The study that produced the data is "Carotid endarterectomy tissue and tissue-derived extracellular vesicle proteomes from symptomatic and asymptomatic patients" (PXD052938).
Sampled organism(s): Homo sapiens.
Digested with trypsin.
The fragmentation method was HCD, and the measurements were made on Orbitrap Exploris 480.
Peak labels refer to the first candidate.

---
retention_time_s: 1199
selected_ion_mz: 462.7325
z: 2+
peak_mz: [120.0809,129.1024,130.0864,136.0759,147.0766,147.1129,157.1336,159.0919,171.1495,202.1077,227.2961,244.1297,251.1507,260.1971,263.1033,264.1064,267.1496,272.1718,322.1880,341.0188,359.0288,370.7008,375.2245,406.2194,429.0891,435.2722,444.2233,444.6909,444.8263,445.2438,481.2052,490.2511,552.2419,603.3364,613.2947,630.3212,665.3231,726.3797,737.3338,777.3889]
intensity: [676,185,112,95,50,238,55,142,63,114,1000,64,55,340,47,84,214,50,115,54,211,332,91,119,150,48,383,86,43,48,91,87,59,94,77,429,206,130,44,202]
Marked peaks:
ion	m/z
imm F	120.08
y1	147.08
y2	244.13
a2	267.15
y5-17	613.29
y5	630.32
y6	777.39
Peptide: FFTREPQ (prob. 0.95)
Modifications: none
Precursor error: +0.4 ppm
Share of listed intensity explained: 26%
Cleavages seen: 4 of 6
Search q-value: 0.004
Source protein: Clusterin (CLU, P10909)
Residues: 195-201
Residues whose order the peaks leave open: T3-E5